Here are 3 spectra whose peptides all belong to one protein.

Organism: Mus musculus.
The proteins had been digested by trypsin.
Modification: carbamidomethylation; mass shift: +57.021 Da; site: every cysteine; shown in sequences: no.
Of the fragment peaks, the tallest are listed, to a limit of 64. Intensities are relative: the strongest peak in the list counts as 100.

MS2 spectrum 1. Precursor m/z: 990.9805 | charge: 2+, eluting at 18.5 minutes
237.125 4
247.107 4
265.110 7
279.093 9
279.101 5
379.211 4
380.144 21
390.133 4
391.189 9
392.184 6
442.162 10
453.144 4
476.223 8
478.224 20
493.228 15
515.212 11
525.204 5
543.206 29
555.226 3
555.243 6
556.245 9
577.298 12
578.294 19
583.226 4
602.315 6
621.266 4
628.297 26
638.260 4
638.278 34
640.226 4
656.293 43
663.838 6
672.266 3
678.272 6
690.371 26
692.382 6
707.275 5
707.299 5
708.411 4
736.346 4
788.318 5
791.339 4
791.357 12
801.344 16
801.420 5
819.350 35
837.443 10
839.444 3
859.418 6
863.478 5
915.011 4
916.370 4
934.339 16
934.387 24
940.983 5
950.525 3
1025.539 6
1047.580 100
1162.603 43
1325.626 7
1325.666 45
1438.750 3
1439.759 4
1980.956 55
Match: TYDYLYDPLFIVSSER
Reliability: 99%
Ion assignments: 237.125 -> a2, 247.107 -> b2-H2O, 380.144 -> b3, 391.189 -> y3, 442.162 -> internal YDY, 478.224 -> y4, 515.212 -> a4, 543.206 -> b4, 555.243 -> internal YDYL, 577.298 -> y5, 628.297 -> a5, 638.278 -> b5-H2O, 656.293 -> b5, 690.371 -> y6, 791.357 -> a6, 801.344 -> b6-H2O, 801.420 -> y13 2+, 819.350 -> b6, 837.443 -> y7, 916.370 -> b7-H2O, 934.387 -> b7, 950.525 -> y8, 1047.580 -> y9, 1162.603 -> y10, 1325.666 -> y11, 1438.750 -> y12, 1439.759 -> y12 iso1, 1980.956 -> precursor

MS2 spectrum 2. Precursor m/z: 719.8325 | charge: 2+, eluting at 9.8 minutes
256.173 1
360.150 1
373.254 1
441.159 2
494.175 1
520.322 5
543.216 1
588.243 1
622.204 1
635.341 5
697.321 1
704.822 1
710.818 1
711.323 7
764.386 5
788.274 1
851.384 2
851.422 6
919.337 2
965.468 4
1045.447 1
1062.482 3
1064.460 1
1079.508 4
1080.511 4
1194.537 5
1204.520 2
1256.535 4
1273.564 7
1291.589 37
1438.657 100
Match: FPDNNSEDFVVR
Reliability: 99%
Ion assignments: 360.150 -> b3, 373.254 -> y3, 520.322 -> y4, 588.243 -> b5, 635.341 -> y5, 710.818 -> precursor-H2O 2+, 711.323 -> precursor-NH3 2+, 764.386 -> y6, 851.422 -> y7, 919.337 -> b8, 965.468 -> y8, 1062.482 -> y9-NH3, 1079.508 -> y9, 1080.511 -> y9 iso1, 1194.537 -> y10, 1273.564 -> y11-H2O, 1291.589 -> y11, 1438.657 -> precursor

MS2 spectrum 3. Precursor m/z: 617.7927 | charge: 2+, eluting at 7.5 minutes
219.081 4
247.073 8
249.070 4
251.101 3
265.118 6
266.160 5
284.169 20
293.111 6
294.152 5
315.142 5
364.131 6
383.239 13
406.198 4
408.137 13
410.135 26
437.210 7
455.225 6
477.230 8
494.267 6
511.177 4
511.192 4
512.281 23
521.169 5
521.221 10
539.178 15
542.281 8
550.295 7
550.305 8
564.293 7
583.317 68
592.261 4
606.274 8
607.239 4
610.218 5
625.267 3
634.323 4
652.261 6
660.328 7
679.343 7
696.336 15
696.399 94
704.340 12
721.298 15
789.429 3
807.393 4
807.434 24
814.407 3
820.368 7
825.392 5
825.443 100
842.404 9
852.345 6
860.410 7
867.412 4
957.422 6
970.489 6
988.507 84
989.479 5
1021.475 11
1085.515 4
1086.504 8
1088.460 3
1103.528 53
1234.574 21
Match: MDYELAEVHK
Reliability: 99%
Ion assignments: 219.081 -> a2, 247.073 -> b2, 265.118 -> internal YE-CO, 266.160 -> y2-H2O, 284.169 -> y2, 293.111 -> internal YE, 383.239 -> y3, 406.198 -> internal YEL, 408.137 -> internal DYE, 410.135 -> b3, 437.210 -> internal AEVH, 477.230 -> internal YELA, 494.267 -> y4-H2O, 512.281 -> y4, 521.169 -> b4-H2O, 521.221 -> internal DYEL, 539.178 -> b4, 583.317 -> y5, 652.261 -> b5, 696.399 -> y6, 807.434 -> y7-H2O, 825.443 -> y7, 852.345 -> b7, 970.489 -> y8-H2O, 988.507 -> y8, 1085.515 -> y9-H2O, 1086.504 -> y9-NH3, 1088.460 -> b9, 1103.528 -> y9, 1234.574 -> precursor

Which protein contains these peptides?
Cilia- and flagella-associated protein 91 (Cfap91, Q8BRC6).

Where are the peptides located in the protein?
TYDYLYDPLFIVSSER (35-50), FPDNNSEDFVVR (380-391), MDYELAEVHK (438-447).

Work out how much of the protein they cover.
5% (38 of 783 residues).